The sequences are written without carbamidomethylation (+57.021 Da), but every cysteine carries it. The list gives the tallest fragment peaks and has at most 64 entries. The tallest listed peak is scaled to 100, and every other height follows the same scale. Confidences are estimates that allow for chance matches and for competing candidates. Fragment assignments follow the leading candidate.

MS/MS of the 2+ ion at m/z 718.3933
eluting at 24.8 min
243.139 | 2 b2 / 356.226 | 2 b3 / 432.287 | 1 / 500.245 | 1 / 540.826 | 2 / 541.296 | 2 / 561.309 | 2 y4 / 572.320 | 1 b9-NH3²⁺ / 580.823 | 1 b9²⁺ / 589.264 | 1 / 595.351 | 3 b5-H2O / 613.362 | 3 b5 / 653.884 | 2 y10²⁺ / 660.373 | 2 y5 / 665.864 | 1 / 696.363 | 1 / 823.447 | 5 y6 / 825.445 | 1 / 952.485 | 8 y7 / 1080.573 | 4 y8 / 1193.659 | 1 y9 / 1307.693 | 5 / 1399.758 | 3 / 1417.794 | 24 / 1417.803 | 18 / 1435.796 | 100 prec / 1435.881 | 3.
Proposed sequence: ELLKEYVEREK
Posterior probability: 99%
Molecular formula: C64H106N16O21
Error: +0.1 ppm
Protein match: Protein THYLAKOID FORMATION 1, chloroplastic (THF1, Q9SKT0)

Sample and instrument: organism=Arabidopsis thaliana. Recorded for this sample: material: seedlings; time: 10 days; extract: anti-GFP immunoprecipitation. Digested with trypsin. The fragmentation method was CID, and the measurements were made on timsTOF Pro.